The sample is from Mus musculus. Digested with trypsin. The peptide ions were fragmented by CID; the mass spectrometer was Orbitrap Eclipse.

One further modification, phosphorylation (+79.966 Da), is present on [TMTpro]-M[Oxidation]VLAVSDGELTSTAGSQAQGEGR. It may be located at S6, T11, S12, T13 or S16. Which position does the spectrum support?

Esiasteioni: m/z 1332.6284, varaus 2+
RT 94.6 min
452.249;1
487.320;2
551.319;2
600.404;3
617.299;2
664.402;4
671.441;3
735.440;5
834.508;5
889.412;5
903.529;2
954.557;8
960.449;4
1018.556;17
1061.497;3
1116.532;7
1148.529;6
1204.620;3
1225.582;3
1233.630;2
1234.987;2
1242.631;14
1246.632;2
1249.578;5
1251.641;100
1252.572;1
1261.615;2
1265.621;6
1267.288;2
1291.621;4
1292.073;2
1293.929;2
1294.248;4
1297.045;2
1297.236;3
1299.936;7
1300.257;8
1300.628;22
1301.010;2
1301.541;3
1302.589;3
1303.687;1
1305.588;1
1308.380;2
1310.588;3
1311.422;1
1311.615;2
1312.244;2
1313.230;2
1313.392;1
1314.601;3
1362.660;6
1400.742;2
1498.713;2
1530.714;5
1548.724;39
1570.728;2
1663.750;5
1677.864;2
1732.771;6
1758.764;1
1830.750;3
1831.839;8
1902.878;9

What is seen for b7 at 1116.532, y14 at 1362.660 and y16 at 1548.724 fits S6 and does not fit T11. The fragment evidence, b7 at 1116.532, y14 at 1362.660 and y16 at 1548.724, agrees with S6 but not with S12. S6, not T13, is consistent with b7 at 1116.532, y14 at 1362.660 and y16 at 1548.724. The peptide is [TMTpro]-M[Oxidation]VLAVS[Phospho]DGELTSTAGSQAQGEGR; the site is S6.

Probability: 0.99
Fragment assignments:
617.299: y6
889.412: y9 +GSQ
960.449: y10 +A
1061.497: y11 +T
1148.529: y12 +S
1249.578: y13 +T
1362.660: y14 +L
1548.724: y16 +GE
1663.750: y17 +D
1830.750: y18 +S[Phospho]
452.249: b1 +[TMTpro]-M[Oxidation]
551.319: b2 +V
664.402: b3 +L
735.440: b4 +A
834.508: b5 +V
1116.532: b7 +S[Phospho]D
1302.589: b9 +GE
1530.714: y16-18
1732.771: y18-98
1831.839: y19-98
1902.878: y20-98
487.320: b2-64
600.404: b3-64
671.441: b4-64
903.529: b6-98
1018.556: b7-98
1204.620: b9-98
1498.713: b11-18
1677.864: b14-98
1300.628: parent-64^2